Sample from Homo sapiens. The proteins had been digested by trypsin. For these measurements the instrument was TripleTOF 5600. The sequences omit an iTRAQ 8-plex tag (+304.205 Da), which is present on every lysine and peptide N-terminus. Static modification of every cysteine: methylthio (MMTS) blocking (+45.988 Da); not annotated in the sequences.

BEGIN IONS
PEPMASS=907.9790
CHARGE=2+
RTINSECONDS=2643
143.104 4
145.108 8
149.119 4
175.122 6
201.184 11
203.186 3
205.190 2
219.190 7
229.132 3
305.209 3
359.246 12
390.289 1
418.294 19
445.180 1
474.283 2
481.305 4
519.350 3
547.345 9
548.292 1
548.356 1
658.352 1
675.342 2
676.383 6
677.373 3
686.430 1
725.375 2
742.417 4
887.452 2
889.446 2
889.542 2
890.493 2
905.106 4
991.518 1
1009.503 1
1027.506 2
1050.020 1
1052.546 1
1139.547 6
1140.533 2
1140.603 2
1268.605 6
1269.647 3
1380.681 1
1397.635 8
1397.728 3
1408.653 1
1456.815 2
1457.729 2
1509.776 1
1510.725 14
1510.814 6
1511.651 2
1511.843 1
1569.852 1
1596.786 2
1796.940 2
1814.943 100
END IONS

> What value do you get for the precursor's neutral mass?
Applying (m/z − 1.00728) × 2 yields 1813.943 Da.

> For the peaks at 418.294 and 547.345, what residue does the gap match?
The gap amounts to 129.051; the matching residue is glutamate (E) at residue mass 129.043.

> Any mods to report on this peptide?
No, none.

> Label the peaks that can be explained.
y1 +R 175.122, y3 +LA 359.246, y6 +NSD 675.342, y9 +YTL 1052.546, y10 +S 1139.547, y11 +E 1268.605, y12 +E 1397.635, b1 +L 418.294, b2 +E 547.345, b3 +E 676.383, b6 +SYT 1027.506, b7 +L 1140.603, y2-NH3 229.132, b6-H2O 1009.503, a2 519.350, parent 1814.943, tag ion 305.209

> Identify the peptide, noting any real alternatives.
LEESYTLNSDLAR, 99%

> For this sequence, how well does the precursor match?
The m/z calculates to 907.9755, so the error is +3.8 ppm.

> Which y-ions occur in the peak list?
y1, y3, y6, y9, y10, y11 and y12.